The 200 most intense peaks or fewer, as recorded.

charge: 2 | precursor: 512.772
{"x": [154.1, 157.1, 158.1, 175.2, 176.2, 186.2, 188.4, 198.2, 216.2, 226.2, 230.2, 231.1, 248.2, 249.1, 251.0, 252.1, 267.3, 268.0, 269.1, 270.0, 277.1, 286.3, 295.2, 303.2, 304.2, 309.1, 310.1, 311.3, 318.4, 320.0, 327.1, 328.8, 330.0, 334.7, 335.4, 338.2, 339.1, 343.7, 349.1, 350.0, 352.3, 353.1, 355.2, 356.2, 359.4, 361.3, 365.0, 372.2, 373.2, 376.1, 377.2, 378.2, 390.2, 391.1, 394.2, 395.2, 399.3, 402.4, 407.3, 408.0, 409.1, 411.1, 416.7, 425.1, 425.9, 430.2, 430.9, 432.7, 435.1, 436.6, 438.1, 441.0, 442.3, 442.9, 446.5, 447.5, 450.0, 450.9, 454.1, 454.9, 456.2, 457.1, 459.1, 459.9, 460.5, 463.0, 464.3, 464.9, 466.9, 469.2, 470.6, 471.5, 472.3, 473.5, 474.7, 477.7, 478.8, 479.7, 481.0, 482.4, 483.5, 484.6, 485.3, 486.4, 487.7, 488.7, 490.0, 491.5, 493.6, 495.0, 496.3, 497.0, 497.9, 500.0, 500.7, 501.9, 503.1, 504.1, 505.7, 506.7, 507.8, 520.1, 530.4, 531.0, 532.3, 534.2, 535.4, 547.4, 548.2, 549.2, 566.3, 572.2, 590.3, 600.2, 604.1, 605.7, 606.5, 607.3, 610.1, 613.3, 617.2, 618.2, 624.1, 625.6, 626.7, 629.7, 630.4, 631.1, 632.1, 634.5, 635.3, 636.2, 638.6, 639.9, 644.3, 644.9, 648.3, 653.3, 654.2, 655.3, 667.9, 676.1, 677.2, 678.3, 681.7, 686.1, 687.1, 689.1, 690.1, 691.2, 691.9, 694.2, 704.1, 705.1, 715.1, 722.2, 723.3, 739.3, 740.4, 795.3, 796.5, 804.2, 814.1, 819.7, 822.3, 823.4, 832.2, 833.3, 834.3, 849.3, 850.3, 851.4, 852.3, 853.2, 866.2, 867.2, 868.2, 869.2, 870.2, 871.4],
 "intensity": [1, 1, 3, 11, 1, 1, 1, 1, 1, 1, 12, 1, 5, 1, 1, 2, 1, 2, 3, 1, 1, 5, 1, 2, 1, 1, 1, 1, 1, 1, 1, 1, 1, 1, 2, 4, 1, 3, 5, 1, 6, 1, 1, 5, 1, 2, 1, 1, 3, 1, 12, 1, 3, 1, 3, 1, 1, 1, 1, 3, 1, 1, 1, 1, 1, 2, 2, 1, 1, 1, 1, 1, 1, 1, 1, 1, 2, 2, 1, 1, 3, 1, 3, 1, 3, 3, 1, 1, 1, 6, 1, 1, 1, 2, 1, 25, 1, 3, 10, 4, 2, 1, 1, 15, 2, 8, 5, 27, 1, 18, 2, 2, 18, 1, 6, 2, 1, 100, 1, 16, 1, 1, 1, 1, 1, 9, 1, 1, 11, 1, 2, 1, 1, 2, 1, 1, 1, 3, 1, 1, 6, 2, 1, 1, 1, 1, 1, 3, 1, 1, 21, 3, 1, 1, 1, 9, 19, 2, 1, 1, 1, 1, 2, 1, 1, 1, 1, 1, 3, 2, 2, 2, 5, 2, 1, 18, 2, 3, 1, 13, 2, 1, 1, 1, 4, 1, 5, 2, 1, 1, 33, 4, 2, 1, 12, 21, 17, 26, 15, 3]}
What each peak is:
mz,ion
175.2,y1 +R
303.2,y2 +Q
390.2,y3 +S
534.2,y5 +GS
648.3,y6 +N
377.2,b1 +[+229.1629]-F
548.2,b3 +NG
635.3,b4 +S
722.2,b5 +S
850.3,b6 +Q
158.1,y1-NH3
373.2,y3-NH3
459.1,y4-H2O
230.2,y4-H2O 2+
617.2,b4-H2O
349.1,a1
504.1,p-H2O 2+
378.2,b1 iso1
391.1,y3 iso1
549.2,b3 iso1
618.2,b4-H2O iso1
636.2,b4 iso1
723.3,b5 iso1
851.4,b6 iso1
Best match: [+229.1629]-FNGSSQR [0.99]
Elemental formula: C40[13C]4H70N13[15N]O14
Theoretical neutral mass: 1023.5300 Da
Explained intensity: 36%
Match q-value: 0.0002
From protein: Ankyrin-2 (Ank2, Q8C8R3)
Residues whose order the peaks leave open: none

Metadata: Sampled organism(s): Mus musculus. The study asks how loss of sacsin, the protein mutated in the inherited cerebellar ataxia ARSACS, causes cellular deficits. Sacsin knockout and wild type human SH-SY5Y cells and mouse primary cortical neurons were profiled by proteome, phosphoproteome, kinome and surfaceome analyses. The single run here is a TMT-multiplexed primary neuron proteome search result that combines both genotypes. Cleaved with trypsin. The fragmentation method was CID. Fragment masses are of low resolution, good to about 0.5 m/z.